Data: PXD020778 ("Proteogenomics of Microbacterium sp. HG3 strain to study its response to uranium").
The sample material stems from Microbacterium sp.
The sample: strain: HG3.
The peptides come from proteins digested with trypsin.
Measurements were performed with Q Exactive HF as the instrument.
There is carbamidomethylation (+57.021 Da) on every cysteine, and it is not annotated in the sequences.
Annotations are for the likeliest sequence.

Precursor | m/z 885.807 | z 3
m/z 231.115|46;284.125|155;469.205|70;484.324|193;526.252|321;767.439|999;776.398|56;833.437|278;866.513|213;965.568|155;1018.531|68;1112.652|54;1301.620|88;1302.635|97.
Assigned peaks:
mz,ion
484.324,y4+
767.439,y7+
866.513,y8+
965.568,y9+
1112.652,y10+
284.125,b3+
526.252,b5+
833.437,b8+
1301.620,b13+
469.205,internal-PEGAN
Best match: APDLEPPLPEGANIEFVVPGEPLVR (90%)
Calculated monoisotopic mass: 2654.3956 Da | Matched intensity: 90% | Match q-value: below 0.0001 | Residues whose order the peaks leave open: A1-D3, L4-E5, P6-L8, P9-N13, I14-E15, P19-E21, P22-R25